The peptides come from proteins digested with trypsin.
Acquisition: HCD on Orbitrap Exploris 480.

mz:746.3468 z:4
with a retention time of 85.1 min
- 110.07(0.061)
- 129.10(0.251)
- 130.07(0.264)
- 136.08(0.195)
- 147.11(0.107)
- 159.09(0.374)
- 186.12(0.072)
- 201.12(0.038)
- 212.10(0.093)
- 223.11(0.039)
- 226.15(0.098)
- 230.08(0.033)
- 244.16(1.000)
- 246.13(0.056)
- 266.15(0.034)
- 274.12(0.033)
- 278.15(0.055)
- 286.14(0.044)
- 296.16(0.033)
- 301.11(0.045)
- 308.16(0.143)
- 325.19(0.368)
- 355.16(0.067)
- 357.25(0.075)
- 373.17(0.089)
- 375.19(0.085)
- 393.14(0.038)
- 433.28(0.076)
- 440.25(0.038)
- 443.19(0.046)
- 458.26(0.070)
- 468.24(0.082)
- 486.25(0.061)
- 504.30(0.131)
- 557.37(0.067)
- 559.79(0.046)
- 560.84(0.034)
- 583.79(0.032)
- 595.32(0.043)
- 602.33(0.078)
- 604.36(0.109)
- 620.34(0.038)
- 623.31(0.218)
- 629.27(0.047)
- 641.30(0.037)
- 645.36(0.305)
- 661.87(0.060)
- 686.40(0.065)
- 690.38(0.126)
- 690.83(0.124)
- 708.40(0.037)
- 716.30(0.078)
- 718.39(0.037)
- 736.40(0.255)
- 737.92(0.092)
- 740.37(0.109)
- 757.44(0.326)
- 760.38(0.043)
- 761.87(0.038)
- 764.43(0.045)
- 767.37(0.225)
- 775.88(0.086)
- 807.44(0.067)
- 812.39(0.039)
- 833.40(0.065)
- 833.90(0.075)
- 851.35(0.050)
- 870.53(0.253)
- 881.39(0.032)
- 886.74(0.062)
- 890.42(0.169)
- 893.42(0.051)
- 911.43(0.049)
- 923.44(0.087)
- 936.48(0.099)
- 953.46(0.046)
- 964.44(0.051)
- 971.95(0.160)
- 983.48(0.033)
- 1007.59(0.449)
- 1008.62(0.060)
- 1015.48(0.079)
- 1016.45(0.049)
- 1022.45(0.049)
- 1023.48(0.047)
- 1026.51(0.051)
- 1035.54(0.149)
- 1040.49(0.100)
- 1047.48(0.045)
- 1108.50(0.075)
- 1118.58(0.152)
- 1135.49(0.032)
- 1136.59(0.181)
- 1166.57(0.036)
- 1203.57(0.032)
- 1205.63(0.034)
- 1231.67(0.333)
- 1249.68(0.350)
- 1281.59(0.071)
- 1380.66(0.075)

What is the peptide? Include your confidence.
NPIPPTM[+15.9949]WSYNDAVVDDKYDPDASKK
Probability correct: 0.99

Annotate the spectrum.
y1 at 147.11; y4 at 433.28; y6 at 645.36; y7 at 760.38; y8 at 923.44; y10 at 1166.57; y10^2 at 583.79; y11 at 1281.59; y11^2 at 641.30; y12 at 1380.66; y12^2 at 690.83; y13^2 at 740.37; y14^2 at 775.88; y15^2 at 833.40; y16^2 at 890.42; y17^2 at 971.95; y18^2 at 1015.48; y19^2 at 1108.50; y23^3 at 886.74; b2 at 212.10; b3 at 325.19; b6 at 620.34; b7 at 767.37; b8 at 953.46; b9 at 1040.49; y1-H2O at 129.10; b3-NH3 at 308.16; b6-H2O at 602.33; internal PPT-H2O at 278.15; internal PPT at 296.16; internal NDA at 301.11; internal YND at 393.14; internal PPTM[+15.9949] at 443.19; internal PPTM[+15.9949]W at 629.27; internal PPTM[+15.9949]WS at 716.30; immonium Y at 136.08; immonium W at 159.09; y15^2 13C at 833.90
Probable co-eluting peptide: IGDSIHIAEVTLPK (2+), giving y2 at 244.16; b3 at 286.14; y3 at 357.25; b4 at 373.17; b5 at 486.25; y5 at 557.37; b6 at 623.31; y6 at 686.40; y7 at 757.44; b8 at 807.44; y8 at 870.53; b9 at 936.48; y9 at 1007.59; b10 at 1035.54; b11 at 1136.59; b12 at 1249.68